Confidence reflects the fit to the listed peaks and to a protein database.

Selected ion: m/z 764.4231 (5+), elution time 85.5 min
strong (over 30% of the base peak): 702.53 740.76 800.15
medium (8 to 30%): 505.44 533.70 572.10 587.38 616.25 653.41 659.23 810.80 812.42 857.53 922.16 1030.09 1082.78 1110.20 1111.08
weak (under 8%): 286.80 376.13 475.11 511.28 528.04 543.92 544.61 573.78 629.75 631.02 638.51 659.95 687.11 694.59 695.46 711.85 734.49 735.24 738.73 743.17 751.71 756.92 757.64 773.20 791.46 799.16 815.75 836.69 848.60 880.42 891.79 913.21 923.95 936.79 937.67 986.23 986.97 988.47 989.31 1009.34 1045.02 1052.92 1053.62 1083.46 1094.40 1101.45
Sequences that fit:
- (tmt)-K(tmt)K(tmt)TEEVEVESEEDPILEHPPENPVK(tmt) (confidence 0.99)
PTMs: a TMT 6/10/11-plex tag on the N-terminus, a TMT 6/10/11-plex tag on K1, a TMT 6/10/11-plex tag on K2 and a TMT 6/10/11-plex tag on K25
Chemical formula: C158[13C]16H281N35[15N]4O55
Bond coverage: 11 of 24
Species: Mus musculus
Interpreted peaks: 740.76: b13(3+) | 800.15: y12(2+) | 857.53: y13(2+) | 533.70: y12(3+) | 1111.08: b13(2+) | 922.16: y14(2+) | 587.38: b1 | 1030.09: y16(2+) | 505.44: y7(2+) | 572.10: y3 or y13(3+) | 810.80: b15(3+) | 1082.78: b22(3+) | 376.13: y1 | 1009.34: y7 | 1094.40: y17(2+) | 475.11: y2

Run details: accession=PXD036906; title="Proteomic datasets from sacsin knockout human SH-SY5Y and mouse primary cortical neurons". Sample species: Mus musculus. Proteins were cut into peptides with trypsin. These are CID spectra. Fragment tolerance: 0.5 m/z.